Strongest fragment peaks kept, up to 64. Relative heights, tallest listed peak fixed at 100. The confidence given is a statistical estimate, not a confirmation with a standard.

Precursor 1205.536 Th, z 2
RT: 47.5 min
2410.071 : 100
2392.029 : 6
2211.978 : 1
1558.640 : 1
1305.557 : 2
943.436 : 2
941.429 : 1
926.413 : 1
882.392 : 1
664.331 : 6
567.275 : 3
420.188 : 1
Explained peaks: 567.275 [y5+], 664.331 [y6+ +P], 420.188 [b4+], 943.436 [b8+], 926.413 [b8-NH3+], 2410.071 [parent+]
Peptide: FSGQFNYVYSNYEFPDSFAK
Confidence in the match: 0.60
Neutral mass: 2409.057 Da

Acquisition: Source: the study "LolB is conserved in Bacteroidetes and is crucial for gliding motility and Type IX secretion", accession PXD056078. The biological source of the sample is Flavobacterium johnsoniae. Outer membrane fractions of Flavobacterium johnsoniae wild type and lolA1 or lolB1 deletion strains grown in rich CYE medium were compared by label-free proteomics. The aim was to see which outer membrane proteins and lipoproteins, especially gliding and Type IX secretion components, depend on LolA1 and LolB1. Membranes pelleted by ultracentrifugation, inner membrane solubilized with N-lauroylsarcosine; FASP trypsin digestion; nanoElute2 60 min gradient, C18 25 cm column; timsTOF Pro PASEF; PEAKS label-free quantification. Protein cleavage by trypsin. For these measurements the instrument was timsTOF Pro.